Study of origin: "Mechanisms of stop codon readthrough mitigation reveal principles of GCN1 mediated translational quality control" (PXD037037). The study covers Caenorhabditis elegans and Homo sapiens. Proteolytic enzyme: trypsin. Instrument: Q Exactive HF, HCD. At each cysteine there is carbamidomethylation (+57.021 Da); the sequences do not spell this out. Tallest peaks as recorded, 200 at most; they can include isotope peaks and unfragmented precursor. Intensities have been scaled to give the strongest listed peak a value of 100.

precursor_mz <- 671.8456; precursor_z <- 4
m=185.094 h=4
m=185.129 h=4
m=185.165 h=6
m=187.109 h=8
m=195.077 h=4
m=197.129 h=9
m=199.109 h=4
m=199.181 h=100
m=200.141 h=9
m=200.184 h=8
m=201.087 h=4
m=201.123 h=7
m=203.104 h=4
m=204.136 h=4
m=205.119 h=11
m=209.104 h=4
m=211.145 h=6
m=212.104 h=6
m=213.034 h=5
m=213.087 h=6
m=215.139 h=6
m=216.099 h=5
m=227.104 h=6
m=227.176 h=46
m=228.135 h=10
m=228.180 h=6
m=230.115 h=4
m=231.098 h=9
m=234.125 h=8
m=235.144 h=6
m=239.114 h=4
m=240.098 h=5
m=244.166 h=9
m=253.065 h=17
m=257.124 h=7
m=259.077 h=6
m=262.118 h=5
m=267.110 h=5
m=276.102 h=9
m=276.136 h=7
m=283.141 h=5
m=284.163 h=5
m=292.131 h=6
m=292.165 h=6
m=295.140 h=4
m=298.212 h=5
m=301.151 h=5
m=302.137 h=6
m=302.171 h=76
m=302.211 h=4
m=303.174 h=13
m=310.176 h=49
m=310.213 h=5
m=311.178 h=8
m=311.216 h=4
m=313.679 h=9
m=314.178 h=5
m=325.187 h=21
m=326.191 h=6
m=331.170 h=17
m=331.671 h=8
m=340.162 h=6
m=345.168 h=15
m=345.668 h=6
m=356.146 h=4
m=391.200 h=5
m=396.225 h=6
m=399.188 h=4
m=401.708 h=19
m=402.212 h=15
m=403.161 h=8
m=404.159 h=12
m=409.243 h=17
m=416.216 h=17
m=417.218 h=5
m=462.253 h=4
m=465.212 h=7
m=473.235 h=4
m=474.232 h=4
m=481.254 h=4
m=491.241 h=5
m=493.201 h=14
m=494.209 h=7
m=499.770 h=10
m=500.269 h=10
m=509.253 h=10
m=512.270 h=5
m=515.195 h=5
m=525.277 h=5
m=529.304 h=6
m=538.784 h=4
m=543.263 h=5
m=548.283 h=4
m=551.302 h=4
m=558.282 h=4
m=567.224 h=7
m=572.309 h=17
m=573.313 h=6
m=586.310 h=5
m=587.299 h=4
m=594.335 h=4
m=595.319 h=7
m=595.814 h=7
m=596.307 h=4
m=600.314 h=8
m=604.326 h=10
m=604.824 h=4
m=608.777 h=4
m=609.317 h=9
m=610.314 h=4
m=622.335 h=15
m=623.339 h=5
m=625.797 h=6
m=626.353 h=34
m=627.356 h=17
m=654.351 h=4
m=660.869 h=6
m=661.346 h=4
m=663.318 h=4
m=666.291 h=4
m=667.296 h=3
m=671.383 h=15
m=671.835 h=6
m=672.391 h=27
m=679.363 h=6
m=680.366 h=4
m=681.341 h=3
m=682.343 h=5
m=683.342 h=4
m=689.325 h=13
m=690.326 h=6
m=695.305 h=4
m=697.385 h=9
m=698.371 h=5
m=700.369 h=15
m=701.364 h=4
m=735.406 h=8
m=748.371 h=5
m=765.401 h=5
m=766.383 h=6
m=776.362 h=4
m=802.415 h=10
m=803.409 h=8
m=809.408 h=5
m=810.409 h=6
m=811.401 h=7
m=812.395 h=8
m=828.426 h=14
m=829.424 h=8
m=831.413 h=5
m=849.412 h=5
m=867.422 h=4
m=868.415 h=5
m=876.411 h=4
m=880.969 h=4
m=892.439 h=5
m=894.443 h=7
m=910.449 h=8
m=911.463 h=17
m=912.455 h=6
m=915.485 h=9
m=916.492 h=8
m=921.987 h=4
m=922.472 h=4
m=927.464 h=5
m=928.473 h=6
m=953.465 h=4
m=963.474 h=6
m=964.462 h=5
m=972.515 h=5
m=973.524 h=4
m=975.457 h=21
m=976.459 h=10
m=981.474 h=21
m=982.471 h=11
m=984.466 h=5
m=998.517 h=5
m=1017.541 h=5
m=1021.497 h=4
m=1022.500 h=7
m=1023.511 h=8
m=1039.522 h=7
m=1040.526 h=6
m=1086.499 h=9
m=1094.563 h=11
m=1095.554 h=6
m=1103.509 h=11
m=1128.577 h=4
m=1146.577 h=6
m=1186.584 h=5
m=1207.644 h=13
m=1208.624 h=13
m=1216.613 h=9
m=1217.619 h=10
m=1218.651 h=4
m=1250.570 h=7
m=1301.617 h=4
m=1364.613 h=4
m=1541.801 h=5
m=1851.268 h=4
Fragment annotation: 310.176 y2, 409.243 y3, 572.309 y4, 700.369 y5, 828.426 y6, 975.457 y7, 1103.509 y8, 625.797 y9^2, 227.176 b2, 298.212 b3, 1207.644 b12, 604.326 b12^2, 660.869 b13^2, 292.165 y2-H2O, 811.401 y6-NH3, 911.463 y7-CH4SO, 1039.522 y8-CH4SO, 1086.499 y8-NH3, 1186.584 y9-CH4SO, 595.319 b12-H2O^2, 595.814 b12-NH3^2, 199.181 a2, 283.141 internal-ATQ-H2O, 301.151 internal-ATQ, 391.200 internal-QYV, 404.159 internal-QM[+15.9949]Q, 416.216 internal-STNL, 567.224 internal-M[+15.9949]QQY, 200.184 a2+i, 228.180 b2+i, 311.178 y2+i, 417.218 internal-STNL+i, 573.313 y4+i, 604.824 b12^2+i, 829.424 y6+i, 976.459 y7+i, 1040.526 y8-CH4SO+i
What it could be:
1) LLATQAHLGSTNLNFQM[+15.9949]QQYVYK (0.99)
PTMs: oxidation on M17; Chemical formula: C120H186N32O36S; Precursor mass error: +3.9 ppm; Share of listed intensity explained: 30%; Bonds covered: 12 of 22; Protein's organism: Caenorhabditis elegans; Observed mass: 2683.353 Da; Order not shown by the fragments: T4-N12, Y22-K23